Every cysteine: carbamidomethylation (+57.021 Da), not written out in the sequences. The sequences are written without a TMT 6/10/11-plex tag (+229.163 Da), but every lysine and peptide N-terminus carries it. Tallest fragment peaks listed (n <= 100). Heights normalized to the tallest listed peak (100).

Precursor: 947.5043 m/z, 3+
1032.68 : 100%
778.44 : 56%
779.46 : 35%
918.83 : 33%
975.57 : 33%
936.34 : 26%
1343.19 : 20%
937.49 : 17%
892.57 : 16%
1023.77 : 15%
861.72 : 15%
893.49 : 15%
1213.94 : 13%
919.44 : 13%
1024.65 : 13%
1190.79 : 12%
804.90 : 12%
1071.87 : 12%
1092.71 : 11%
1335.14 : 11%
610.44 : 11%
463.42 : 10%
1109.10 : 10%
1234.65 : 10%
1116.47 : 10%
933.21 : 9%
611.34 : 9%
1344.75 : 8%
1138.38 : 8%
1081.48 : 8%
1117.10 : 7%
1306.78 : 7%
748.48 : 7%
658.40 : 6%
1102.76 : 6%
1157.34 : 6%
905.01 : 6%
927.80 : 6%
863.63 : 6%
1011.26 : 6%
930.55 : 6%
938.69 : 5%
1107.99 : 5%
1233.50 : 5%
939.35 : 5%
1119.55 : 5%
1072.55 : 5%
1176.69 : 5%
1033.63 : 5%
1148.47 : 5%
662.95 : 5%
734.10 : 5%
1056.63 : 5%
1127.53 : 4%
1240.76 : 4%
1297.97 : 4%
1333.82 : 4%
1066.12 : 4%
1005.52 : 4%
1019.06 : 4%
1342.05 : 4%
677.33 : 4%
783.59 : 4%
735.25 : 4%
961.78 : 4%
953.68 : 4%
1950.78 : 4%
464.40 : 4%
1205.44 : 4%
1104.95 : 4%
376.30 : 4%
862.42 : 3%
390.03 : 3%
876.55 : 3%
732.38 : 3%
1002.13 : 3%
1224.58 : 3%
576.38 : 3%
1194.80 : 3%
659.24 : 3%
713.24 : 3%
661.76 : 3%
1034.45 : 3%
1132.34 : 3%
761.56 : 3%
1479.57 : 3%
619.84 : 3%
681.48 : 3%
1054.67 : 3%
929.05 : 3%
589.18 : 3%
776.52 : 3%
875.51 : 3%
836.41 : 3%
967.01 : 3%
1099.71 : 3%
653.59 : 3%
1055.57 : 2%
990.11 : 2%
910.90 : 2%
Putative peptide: WIEYDRTETAINNLNPAFSK, probability 0.99
Modifications: only the fixed ones
Theoretical neutral mass: 2839.4910 Da
Precursor error: +0.0 ppm
From protein: Copine-2 (CPNE2, Q96FN4)
Stretches of unproven order: W1-E3, Y4-D5, T7-I11
Fragment assignments: 376.30 [y1], 463.42 [y2], 464.40 [y2 iso1], 610.44 [y3], 658.40 [b3], 659.24 [b3 iso1], 681.48 [y4], 761.56 [y5-17], 778.44 [y5], 779.46 [y5 iso1], 804.90 [b11^2], 861.72 [b12^2], 892.57 [y6], 918.83 [b13^2], 919.44 [b5-17], 936.34 [b5], 937.49 [b5 iso1], 1005.52 [y7], 1071.87 [b16-18^2], 1092.71 [b6], 1102.76 [y8-17], 1116.47 [b17^2], 1119.55 [y8], 1176.69 [b7-17]

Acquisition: The sample originates from Homo sapiens. Recorded for this sample: fraction: 17. Digest: trypsin. Fragmentation: CID; instrument: Orbitrap Fusion Lumos. The fragment scans are low resolution (about ±0.5 m/z).